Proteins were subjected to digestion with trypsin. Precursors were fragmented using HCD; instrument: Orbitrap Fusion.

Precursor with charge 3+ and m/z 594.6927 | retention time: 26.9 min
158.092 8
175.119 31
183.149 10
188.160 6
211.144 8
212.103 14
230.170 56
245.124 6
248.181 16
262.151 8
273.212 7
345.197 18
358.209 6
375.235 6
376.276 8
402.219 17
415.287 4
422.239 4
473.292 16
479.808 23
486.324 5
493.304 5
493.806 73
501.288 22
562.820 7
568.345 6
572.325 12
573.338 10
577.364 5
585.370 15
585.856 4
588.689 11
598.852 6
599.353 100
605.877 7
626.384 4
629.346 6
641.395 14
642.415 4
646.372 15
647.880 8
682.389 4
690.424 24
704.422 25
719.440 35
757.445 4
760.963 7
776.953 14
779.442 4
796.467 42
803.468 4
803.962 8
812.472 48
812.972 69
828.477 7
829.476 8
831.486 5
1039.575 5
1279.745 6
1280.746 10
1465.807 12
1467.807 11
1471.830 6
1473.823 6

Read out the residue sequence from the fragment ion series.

For precursor m/z 594.6927 and charge 3+: neutral mass 1781.056 Da.

The y series is read from the C-terminus and starts from water plus a proton (19.018):
y1 175.119: +156.101 = R
y2 262.151: +87.032 = S
y3 375.235: +113.084 = L/I
y5 585.370: +210.135 = possibly L/I + P
y7 796.467: +211.097 = possibly N + P
What remains between the final y ion and the whole peptide (MH+)? 985.60 = a stretch that the mass alone does not identify

b ladder from the N-terminus, baseline proton = 1.007:
b1 345.197: +344.190 = D with the terminal +229.16
b2 402.219: +57.022 = G
b3 501.288: +99.069 = V
b4 572.325: +71.037 = A
b5 629.346: +57.021 = G

b 629.346 plus y 796.467 differs from the neutral mass plus two protons by 357.26 = K(+229.16)

Together the steps give (+229.16)-DGVAGK(+229.16)<gap 211.097><gap 210.135>LSR, with each open stretch written as its mass. L is written for L/I.

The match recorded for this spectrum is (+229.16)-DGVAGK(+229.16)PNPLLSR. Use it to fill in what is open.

211.097 = PN (calculated 211.096)
210.135 = PL (calculated 210.137)
Peptide mass: 1781.057 Da (calculated).

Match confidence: 99%
Matched peaks: 158.092 [y1-NH3], 175.119 [y1], 183.149 [internal-PL-CO], 211.144 [internal-PL], 212.103 [internal-PN], 230.170 [cleaved tag], 245.124 [y2-NH3], 262.151 [y2], 345.197 [b1], 358.209 [y3-NH3], 375.235 [y3], 402.219 [b2], 415.287 [internal-GK(+229.16)], 422.239 [internal-PNPL], 473.292 [a3], 486.324 [internal-AGK(+229.16)], 493.806 [b6++], 501.288 [b3], 568.345 [y5-NH3], 572.325 [b4], 577.364 [y8++], 585.370 [y5], 588.689 [precursor-H2O+++], 599.353 [b8++], 605.877 [y9++], 626.384 [internal-GK(+229.16)PN], 629.346 [b5], 641.395 [y10++], 647.880 [b9++], 682.389 [y6-NH3], 704.422 [b10++], 719.440 [y12++], 760.963 [b11++], 779.442 [y7-NH3], 796.467 [y7]